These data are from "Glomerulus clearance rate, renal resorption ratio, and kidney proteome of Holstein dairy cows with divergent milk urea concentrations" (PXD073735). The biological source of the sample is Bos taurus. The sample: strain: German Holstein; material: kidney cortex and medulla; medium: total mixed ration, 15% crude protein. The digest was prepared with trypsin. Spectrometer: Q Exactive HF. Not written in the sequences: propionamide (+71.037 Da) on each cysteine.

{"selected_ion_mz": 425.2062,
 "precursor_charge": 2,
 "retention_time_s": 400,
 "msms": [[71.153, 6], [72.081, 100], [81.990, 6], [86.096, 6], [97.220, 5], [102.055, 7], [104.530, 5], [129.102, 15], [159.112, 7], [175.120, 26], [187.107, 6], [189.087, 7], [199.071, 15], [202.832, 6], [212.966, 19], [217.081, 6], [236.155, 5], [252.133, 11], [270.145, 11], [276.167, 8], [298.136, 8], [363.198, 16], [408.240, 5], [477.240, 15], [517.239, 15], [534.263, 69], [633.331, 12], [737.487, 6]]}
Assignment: ESVGNSTR
Confidence: 99%
Theoretical neutral mass: 848.3988 Da; Mass error: -1.1 ppm; Explained intensity: 75%; Protein match: Serine/threonine-protein phosphatase 2A activator (PTPA, Q2KJ44); Species: Bos taurus; Precursor neutral mass: 848.398 Da
Fragment matches: [(72.081, "immonium V"), (102.055, "a1"), (159.112, "internal-SV-CO"), (175.120, "y1"), (187.107, "internal-SV"), (189.087, "a2"), (199.071, "b2-H2O"), (217.081, "b2"), (276.167, "y2"), (298.136, "b3-H2O"), (363.198, "y3"), (477.240, "y4"), (517.239, "y5-NH3"), (534.263, "y5"), (633.331, "y6")]